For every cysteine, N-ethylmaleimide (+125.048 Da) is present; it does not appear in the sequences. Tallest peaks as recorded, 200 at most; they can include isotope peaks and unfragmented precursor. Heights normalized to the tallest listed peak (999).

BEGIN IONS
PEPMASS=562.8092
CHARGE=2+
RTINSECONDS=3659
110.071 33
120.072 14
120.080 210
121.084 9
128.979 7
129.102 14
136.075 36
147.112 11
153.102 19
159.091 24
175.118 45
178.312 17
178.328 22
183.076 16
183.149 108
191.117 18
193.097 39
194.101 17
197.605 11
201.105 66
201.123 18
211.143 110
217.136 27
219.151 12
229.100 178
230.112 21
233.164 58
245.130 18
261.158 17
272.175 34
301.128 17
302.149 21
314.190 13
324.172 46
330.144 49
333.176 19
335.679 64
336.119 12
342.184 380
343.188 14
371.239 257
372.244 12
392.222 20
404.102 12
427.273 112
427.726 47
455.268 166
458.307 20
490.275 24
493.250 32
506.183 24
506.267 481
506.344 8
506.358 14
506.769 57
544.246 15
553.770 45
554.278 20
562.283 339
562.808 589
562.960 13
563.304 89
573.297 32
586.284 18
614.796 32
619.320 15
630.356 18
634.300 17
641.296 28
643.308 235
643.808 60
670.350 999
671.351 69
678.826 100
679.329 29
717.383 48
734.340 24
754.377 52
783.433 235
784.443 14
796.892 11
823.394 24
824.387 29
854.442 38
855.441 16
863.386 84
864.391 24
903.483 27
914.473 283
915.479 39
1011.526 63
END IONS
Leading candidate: LPMLPSDPVR
Confidence: confident
PTMs: none
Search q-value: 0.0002
Observed mass: 1123.604 Da
Order not fixed by the main ion series: S6-D7, P8-V9
Fragment assignments: 670.350 = y6, 562.808 = p²⁺, 506.267 = y9²⁺, 342.184 = b3, 914.473 = y8, 371.239 = y3, 783.433 = y7, 229.100 = internal-PM, 455.268 = b4, 427.273 = a4, 211.143 = b2, 183.149 = a2, 671.351 = y6+i, 201.105 = internal-PM-CO, 335.679 = y6²⁺, 1011.526 = y9, 506.769 = y9²⁺+i, 754.377 = b7, 324.172 = b3-H2O, 175.118 = y1, 915.479 = y8+i, 573.297 = y5, 641.296 = internal-PMLPSD, 217.136 = internal-ML-CO, 392.222 = y7²⁺, 245.130 = internal-ML, 784.443 = y7+i, 343.188 = b3+i, 314.190 = a3, 372.244 = y3+i

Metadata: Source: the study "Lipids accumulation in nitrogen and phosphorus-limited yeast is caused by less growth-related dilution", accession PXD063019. Organisms in this study: Yarrowia lipolytica and Rhodotorula toruloides. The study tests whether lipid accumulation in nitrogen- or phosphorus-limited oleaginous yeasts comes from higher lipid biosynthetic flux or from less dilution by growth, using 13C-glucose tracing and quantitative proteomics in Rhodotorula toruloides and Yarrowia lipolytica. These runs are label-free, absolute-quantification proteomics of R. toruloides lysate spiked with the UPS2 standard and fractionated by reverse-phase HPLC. Cryomilled cells lysed in SDS, reduced, NEM-alkylated, methanol-chloroform precipitated, UPS2 spiked, LysC/trypsin digested, medium-pH reverse-phase fractionated into 24 fractions; label-free DDA on nLC-1200 with Orbitrap Fusion Lumos, 90-min gradient. Sample conditions: strain: IFO0880; material: cells; method: label-free data-dependent acquisition, Orbitrap Fusion Lumos. The sample was digested using trypsin. The peptide ions were fragmented by HCD.